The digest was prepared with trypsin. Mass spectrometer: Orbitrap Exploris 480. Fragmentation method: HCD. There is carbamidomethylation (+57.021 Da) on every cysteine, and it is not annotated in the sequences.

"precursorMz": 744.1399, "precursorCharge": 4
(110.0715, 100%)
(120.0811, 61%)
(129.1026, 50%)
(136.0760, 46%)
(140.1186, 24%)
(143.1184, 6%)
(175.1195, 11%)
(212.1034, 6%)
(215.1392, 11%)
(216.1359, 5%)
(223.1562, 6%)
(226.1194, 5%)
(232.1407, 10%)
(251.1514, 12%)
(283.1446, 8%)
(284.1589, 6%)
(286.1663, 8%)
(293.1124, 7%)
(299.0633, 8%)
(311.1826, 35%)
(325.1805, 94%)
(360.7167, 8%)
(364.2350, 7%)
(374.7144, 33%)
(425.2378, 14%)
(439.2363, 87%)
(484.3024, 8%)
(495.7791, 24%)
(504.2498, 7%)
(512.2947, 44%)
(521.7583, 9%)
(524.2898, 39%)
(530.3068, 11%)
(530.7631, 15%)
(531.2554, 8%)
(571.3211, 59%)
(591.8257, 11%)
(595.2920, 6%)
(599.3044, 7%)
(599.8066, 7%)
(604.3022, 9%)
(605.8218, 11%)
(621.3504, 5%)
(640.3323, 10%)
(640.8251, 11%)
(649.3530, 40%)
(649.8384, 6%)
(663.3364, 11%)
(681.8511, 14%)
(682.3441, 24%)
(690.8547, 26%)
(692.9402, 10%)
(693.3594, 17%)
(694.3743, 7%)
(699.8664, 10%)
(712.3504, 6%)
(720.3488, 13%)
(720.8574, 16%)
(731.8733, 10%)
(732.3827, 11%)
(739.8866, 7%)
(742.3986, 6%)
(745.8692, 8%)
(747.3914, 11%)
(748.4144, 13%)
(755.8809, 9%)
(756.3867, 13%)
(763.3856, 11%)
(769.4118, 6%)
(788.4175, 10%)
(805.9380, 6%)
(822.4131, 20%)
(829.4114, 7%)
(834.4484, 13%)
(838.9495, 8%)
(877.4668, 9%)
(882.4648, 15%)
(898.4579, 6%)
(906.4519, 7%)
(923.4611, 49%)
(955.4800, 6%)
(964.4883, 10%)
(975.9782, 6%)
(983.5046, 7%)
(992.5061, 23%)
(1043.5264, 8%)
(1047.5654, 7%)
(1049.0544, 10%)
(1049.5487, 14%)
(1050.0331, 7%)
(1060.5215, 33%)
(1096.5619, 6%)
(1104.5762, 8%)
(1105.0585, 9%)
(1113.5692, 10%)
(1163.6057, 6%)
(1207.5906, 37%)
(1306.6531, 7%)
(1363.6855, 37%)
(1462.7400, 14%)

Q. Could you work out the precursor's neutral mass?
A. Subtract 1.00728 from the m/z and multiply the result by 4: 2972.530 Da.

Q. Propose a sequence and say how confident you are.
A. RAVNAHVELGYSTLVGVFHTEYGALNR (99%)

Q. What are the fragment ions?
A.
imm H	110.07
b6++	325.18
b8++	439.24
imm F	120.08
y8+	923.46
imm Y	136.08
b5+	512.29
b6+	649.35
b10++	524.29
y12+	1363.69
y10+	1207.59
y9+	1060.52
b7++	374.71
b13-H2O++	690.85
y12++	682.34
b9++	495.78
y18++	992.51
y7+	822.41
y9++	530.76
y16++	882.46
y19++ iso1	1049.55
y13+	1462.74
b7+	748.41
b16++	834.45
b11++	605.82
b14-H2O++	747.39
b12-NH3++	640.83
y1+	175.12
int. TL	215.14
y5+	530.31
b12-H2O++	640.33
y13++	731.87
y20++	1113.57
b13++	699.87
y14++	788.42
y19++	1049.05
y10++	604.30
y20-NH3++	1105.06
b8+	877.47
y9-H2O++	521.76
a5+	484.30
y20-H2O++	1104.58
y15++	838.95
parent-NH3++++	739.89
y11+	1306.65
int. EY	293.11
y18-H2O++	983.50
b10+	1047.57
y10-H2O++	595.29
y17-NH3++	955.48
b15++	805.94

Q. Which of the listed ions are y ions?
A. y1, y5, y7, y8, y9, y10, y11, y12, y13, y14, y15, y16, y18, y19 and y20.